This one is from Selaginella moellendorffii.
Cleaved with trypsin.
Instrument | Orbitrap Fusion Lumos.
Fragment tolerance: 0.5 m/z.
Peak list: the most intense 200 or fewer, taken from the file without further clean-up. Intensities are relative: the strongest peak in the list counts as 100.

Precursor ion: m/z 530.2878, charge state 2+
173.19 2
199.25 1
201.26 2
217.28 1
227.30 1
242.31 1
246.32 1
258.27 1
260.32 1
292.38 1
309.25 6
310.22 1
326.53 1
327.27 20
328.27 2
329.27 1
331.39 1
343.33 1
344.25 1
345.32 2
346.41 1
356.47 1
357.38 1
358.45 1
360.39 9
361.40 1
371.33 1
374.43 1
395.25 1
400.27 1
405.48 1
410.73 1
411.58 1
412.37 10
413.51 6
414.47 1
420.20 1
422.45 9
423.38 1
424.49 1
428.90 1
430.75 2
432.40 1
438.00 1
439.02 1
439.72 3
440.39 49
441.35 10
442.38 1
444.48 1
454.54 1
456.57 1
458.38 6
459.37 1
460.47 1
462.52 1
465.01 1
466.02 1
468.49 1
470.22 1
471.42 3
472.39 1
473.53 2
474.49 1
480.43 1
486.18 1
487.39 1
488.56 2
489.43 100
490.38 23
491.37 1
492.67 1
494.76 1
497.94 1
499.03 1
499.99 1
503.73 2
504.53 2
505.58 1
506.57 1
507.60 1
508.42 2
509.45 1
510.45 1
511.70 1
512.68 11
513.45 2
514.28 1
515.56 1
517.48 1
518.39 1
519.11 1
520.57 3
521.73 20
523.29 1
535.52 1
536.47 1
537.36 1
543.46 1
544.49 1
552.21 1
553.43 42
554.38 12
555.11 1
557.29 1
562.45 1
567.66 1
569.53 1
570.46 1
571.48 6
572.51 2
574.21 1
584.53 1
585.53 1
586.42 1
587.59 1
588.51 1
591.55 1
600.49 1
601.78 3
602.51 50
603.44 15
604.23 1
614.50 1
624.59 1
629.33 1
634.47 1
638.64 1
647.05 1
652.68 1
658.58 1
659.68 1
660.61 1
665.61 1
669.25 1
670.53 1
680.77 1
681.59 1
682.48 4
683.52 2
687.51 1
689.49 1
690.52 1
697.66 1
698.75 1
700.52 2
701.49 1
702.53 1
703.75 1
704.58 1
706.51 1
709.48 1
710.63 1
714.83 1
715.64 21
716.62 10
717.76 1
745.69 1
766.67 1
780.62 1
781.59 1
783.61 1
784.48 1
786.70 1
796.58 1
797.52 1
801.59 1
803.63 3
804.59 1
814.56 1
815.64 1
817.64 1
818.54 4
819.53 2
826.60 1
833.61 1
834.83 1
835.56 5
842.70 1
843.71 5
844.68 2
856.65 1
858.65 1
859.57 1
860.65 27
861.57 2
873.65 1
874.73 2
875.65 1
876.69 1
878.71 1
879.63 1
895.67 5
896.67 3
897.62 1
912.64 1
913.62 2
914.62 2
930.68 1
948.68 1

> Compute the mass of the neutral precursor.
1058.561 Da; that is (m/z − 1.00728) times 2.

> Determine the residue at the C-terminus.
Lysine, symbol K.

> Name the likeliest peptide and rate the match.
ESQLIENVK (secure)

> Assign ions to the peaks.
mz,ion
360.39,y3
489.43,y4
602.51,y5
715.64,y6
843.71,y7
422.45,y7²⁺
345.32,b3
458.38,b4
571.48,b5
700.52,b6
471.42,y4-H2O
327.27,b3-H2O
440.39,b4-H2O
553.43,b5-H2O
682.48,b6-H2O
895.67,b8-H2O
521.73,parent-H2O²⁺
361.40,y3 M+1
459.37,b4 M+1
490.38,y4 M+1
572.51,b5 M+1
603.44,y5 M+1
701.49,b6 M+1
716.62,y6 M+1
844.68,y7 M+1

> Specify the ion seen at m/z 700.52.
The peak at m/z 700.52 belongs to b6, i.e. the first 6 residues (ESQLIE), charge 1+.

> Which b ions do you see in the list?
b3, b4, b5 and b6.

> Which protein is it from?
Probable voltage-gated potassium channel subunit beta (SELMODRAFT_231617, D8RAQ6), residues 289 to 297.